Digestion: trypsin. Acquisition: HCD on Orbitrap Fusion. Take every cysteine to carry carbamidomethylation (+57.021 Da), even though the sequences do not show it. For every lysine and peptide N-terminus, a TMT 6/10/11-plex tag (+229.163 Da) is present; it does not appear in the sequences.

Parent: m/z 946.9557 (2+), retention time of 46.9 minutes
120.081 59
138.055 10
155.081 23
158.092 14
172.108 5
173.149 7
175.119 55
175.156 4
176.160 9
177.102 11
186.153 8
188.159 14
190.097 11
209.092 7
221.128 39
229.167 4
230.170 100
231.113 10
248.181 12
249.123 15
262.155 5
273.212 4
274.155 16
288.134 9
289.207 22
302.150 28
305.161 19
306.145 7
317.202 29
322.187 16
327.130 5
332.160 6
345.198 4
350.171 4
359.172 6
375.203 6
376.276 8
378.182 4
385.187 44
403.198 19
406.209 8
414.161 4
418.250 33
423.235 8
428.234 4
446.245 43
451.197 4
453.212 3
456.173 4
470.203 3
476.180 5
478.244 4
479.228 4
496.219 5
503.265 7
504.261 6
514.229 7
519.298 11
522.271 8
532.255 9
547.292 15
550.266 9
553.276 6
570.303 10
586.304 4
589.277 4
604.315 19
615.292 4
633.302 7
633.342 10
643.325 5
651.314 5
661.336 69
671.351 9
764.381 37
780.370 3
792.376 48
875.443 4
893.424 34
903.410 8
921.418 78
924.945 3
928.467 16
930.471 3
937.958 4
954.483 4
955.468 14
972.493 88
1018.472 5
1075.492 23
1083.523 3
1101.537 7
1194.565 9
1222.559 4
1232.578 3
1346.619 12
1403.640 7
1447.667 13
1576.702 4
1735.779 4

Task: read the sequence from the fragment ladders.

The uncharged mass of the precursor at m/z 946.9557 (2+) is 1891.897 Da.

y series (read from the C-terminus; start 19.018, water plus a proton):
y1 175.119: +156.101 = R
y2 322.187: +147.068 = F
y3 423.235: +101.048 = T
y4 570.303: +147.068 = F
y5 671.351: +101.048 = T
y7 875.443: +204.092 = a gap that fits F + G (order open)
y8 972.493: +97.050 = P
y9 1101.537: +129.044 = E
y10 1232.578: +131.041 = M
y 1346.619: +114.041 = perhaps N, or G + G
y 1447.667: +101.048 = T
y 1576.702: +129.035 = E
Subtracting the last y ion from MH+: 316.20 = S with the terminal +229.16

Starting from a proton (1.007), the b series reads from the N-terminus:
b1 317.202: +316.195 = S with the terminal +229.16
b2 446.245: +129.043 = E
b3 547.292: +101.047 = T
b4 604.315: +57.023 = G
b5 661.336: +57.021 = G
b6 792.376: +131.040 = M
b7 921.418: +129.042 = E
b8 1018.472: +97.054 = P
b9 1075.492: +57.020 = G
b10 1222.559: +147.067 = F

The matched peptide is SETGGMEPGFTFTFR, calculated mass 1891.898 Da.

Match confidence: 0.99
Ion assignments:
- 120.081: imm F
- 155.081: int. PG
- 158.092: y1-NH3
- 175.119: y1
- 221.128: int. FT-CO
- 230.170: cleaved tag
- 231.113: int. FT-H2O
- 249.123: int. FT
- 288.134: int. GFT-H2O
- 289.207: a1
- 302.150: int. PGF
- 305.161: y2-NH3
- 306.145: int. GFT
- 317.202: b1
- 322.187: y2
- 332.160: int. TFT-H2O
- 350.171: int. TFT
- 403.198: int. PGFT
- 406.209: y3-NH3
- 418.250: a2
- 423.235: y3
- 428.234: b2-H2O
- 446.245: b2
- 453.212: int. GFTF
- 519.298: a3
- 547.292: b3
- 550.266: int. PGFTF
- 553.276: y4-NH3
- 570.303: y4
- 586.304: b4-H2O
- 604.315: b4
- 633.342: a5
- 643.325: b5-H2O
- 651.314: int. PGFTFT
- 661.336: b5
- 671.351: y5
- 764.381: a6
- 792.376: b6
- 875.443: y7
- 893.424: a7
- 903.410: b7-H2O
- 921.418: b7
- 937.958: precursor-H2O^2
- 954.483: y8-H2O
- 955.468: y8-NH3
- 972.493: y8
- 1018.472: b8
- 1075.492: b9
- 1083.523: y9-H2O
- 1101.537: y9
- 1194.565: a10
- 1222.559: b10
- 1232.578: y10
- 1346.619: y12
- 1447.667: y13
- 1576.702: y14